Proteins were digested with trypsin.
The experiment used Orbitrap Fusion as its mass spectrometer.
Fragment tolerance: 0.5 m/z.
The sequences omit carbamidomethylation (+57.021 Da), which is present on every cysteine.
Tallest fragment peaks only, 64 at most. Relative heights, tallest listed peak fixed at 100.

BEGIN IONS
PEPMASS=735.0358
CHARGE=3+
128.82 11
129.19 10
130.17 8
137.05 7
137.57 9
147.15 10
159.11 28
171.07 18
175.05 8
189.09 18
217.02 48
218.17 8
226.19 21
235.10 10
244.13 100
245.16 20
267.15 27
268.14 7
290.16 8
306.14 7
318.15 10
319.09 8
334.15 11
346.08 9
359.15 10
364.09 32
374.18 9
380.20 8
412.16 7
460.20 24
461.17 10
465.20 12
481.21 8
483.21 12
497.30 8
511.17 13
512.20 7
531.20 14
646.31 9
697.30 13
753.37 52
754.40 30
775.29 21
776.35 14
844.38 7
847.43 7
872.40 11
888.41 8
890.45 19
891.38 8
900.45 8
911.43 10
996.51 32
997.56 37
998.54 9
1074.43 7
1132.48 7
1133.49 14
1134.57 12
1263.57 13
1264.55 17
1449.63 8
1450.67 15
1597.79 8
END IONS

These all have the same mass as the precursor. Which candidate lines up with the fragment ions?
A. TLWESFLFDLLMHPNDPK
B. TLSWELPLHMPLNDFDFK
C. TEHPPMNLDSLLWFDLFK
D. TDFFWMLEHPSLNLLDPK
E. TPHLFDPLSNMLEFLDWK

Answer: D, TDFFWMLEHPSLNLLDPK.

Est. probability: 0.99
Peak labels: 244.13 (y2), 217.02 (b2), 364.09 (b3), 996.51 (y9), 159.11 (immonium W), 226.19 (y2-18), 189.09 (a2), 1133.49 (y10), 697.30 (b5), 511.17 (b4), 483.21 (a4), 1134.57 (y10 M+1), 147.15 (y1), 911.43 (y15-18^2), 359.15 (y3), 346.08 (b3-18), 847.43 (y14^2)